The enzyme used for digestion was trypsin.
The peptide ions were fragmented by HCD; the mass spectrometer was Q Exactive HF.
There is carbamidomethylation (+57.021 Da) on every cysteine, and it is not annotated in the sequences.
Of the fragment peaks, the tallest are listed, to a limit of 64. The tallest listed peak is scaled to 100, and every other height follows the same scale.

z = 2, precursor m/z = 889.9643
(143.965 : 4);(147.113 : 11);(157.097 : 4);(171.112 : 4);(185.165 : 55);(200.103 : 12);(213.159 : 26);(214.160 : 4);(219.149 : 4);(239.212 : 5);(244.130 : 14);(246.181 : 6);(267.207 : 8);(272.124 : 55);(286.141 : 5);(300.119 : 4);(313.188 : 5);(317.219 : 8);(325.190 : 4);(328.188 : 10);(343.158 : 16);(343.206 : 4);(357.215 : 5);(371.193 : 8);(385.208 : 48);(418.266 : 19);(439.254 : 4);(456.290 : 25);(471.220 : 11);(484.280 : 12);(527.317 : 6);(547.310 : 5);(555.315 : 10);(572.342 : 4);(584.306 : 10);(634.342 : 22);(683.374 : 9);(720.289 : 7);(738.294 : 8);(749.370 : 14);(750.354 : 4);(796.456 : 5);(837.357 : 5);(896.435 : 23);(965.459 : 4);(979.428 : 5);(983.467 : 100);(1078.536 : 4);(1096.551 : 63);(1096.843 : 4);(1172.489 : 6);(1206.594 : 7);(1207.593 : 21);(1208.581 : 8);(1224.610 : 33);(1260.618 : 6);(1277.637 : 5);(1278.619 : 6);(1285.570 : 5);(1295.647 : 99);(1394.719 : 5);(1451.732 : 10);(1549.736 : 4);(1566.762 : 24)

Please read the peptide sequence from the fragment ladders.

Given a precursor m/z of 889.9643 and a charge of 2+, the neutral mass equals 1777.914 Da.

The y-ion series, read from the C-terminus, with a start of 19.018 (water plus a proton):
y1 147.113: +128.095 = K
y2 246.181: +99.068 = V
y3 317.219: +71.038 = A
y4 418.266: +101.047 = T
y5 547.310: +129.044 = E
y6 634.342: +87.032 = S
y7 749.370: +115.028 = D
y8 896.435: +147.065 = F
y9 983.467: +87.032 = S
y10 1096.551: +113.084 = L/I
y11 1224.610: +128.059 = Q
y12 1295.647: +71.037 = A
y13 1394.719: +99.072 = V
y14 1451.732: +57.013 = G
y15 1566.762: +115.030 = D
Whole peptide (MH+) minus the last y ion: 212.16 = a gap (could be L/I + V, in either order)

b series read N-terminus first; origin at a proton (1.007):
b2 213.159: +212.152 = a gap (could be L/I + V, in either order)
b3 328.188: +115.029 = D
b4 385.208: +57.020 = G
b5 484.280: +99.072 = V
b6 555.315: +71.035 = A
b7 683.374: +128.059 = Q
b8 796.456: +113.082 = L/I

Putting the steps together: [gap 212.152]DGVAQLSFDSETAVK. This is not a full sequence. Read L as L or I.

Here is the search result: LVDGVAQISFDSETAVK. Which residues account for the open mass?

LV weighs 212.152, for the gap of 212.152.
Whole peptide: calculated 1777.910 Da, measured 1777.914.

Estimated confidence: 0.99
What each peak is: 147.113 y1, 157.097 int GV, 171.112 int VA, 185.165 a2, 200.103 int AQ, 213.159 b2, 246.181 y2, 272.124 int VDG, 313.188 int AQI, 317.219 y3, 328.188 b3, 357.215 a4, 371.193 int VDGV, 385.208 b4, 418.266 y4, 484.280 b5, 527.317 a6, 547.310 y5, 555.315 b6, 634.342 y6, 683.374 b7, 749.370 y7, 796.456 b8, 896.435 y8, 965.459 y9-H2O, 983.467 y9, 1078.536 y10-H2O, 1096.551 y10, 1206.594 y11-H2O, 1207.593 y11-NH3, 1224.610 y11, 1277.637 y12-H2O, 1278.619 y12-NH3, 1295.647 y12, 1394.719 y13, 1451.732 y14, 1549.736 y15-NH3, 1566.762 y15